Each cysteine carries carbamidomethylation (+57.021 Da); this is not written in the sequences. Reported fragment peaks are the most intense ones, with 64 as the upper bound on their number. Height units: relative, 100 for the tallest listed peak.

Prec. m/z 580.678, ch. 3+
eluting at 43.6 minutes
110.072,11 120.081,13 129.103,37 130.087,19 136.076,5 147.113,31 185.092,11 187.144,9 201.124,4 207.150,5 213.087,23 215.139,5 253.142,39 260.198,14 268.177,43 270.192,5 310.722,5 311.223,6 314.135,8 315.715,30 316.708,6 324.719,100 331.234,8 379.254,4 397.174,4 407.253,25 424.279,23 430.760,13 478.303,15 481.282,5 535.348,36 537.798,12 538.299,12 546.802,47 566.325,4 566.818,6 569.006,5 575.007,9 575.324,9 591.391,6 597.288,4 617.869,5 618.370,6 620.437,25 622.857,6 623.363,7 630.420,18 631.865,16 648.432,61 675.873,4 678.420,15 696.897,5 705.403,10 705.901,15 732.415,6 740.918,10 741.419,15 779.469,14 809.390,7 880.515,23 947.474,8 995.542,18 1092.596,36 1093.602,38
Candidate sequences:
1. RIHKLPDTTSIFALK | 0.99
PTMs: none
Formula: C80H134N22O21
Theoretical neutral mass: 1739.0094 Da
Share of listed intensity explained: 84%
Bond coverage: 13 of 14
From protein: Cyclin-dependent kinase 16 (CDK16, Q00536)
Location: 452-466
Taxon: Homo sapiens
Residues the ladder does not order: R1-I2
Ions assigned:
110.072 → imm(H)
120.081 → imm(F)
129.103 → y1-H2O
130.087 → y1-NH3
147.113 → y1
185.092 → int(PD-CO)
201.124 → int(SI)
213.087 → int(PD)
260.198 → y2
268.177 → b4^2
270.192 → b2
314.135 → int(PDT)
315.715 → b5-H2O^2
324.719 → b5^2
331.234 → y3
379.254 → a3
407.253 → b3
430.760 → b7^2
478.303 → y4
481.282 → b8^2
535.348 → b4
537.798 → y10-H2O^2
538.299 → y10-H2O^2 13C
546.802 → y10^2
575.007 → precursor-NH3^3
575.324 → b10^2
591.391 → y5
620.437 → a5
622.857 → b11-H2O^2
623.363 → b11-H2O^2 13C
630.420 → b5-H2O
631.865 → b11^2
648.432 → b5
678.420 → y6
705.403 → b12^2
705.901 → b12^2 13C
740.918 → b13^2
741.419 → b13^2 13C
779.469 → y7
880.515 → y8
995.542 → y9
1092.596 → y10
1093.602 → y10 13C

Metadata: Origin (species): Homo sapiens. Method used for fragmentation: HCD.